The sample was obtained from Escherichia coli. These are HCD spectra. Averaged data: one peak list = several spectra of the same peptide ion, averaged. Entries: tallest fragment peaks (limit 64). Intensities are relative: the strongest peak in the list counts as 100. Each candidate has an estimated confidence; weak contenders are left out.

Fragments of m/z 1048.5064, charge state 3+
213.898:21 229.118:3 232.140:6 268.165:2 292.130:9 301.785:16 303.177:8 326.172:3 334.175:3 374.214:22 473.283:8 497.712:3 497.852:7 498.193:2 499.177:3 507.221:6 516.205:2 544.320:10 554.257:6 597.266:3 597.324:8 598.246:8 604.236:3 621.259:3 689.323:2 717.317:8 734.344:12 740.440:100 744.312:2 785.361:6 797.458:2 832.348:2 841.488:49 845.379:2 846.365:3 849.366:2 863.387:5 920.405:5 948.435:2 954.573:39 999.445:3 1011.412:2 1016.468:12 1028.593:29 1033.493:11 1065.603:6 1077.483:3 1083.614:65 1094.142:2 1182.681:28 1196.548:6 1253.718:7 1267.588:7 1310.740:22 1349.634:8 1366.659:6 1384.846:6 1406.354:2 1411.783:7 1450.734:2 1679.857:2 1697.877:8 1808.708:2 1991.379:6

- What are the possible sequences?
  YQNTNIEGIYAVGDNT(+79.97)GAVELTPVAVAAGR - 95% / YQNTNIEGIY(+79.97)AVGDNTGAVELTPVAVAAGR - 5%
The doubt is over which residue is modified.

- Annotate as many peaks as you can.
  int(VE) 229.118
y2 232.140
int(PVA) 268.165
b2 292.130
y3 303.177
int(GIY) 334.175
y4 374.214
y5 473.283
b4 507.221
y6 544.320
b5-NH3 604.236
b5 621.259
b6-NH3 717.317
b6 734.344
y8 740.440
y9 841.488
b7-H2O 845.379
b7-NH3 846.365
b7 863.387
b8 920.405
y10 954.573
b9-NH3 1016.468
b9 1033.493
y11-H2O 1065.603
y11 1083.614
y12 1182.681
b10 1196.548
y13 1253.718
b11 1267.588
y14 1310.740
b12-NH3 1349.634
b12 1366.659
y18-H3PO4 1679.857

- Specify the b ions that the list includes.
  b2, b4, b5, b6, b7, b8, b9, b10, b11 and b12.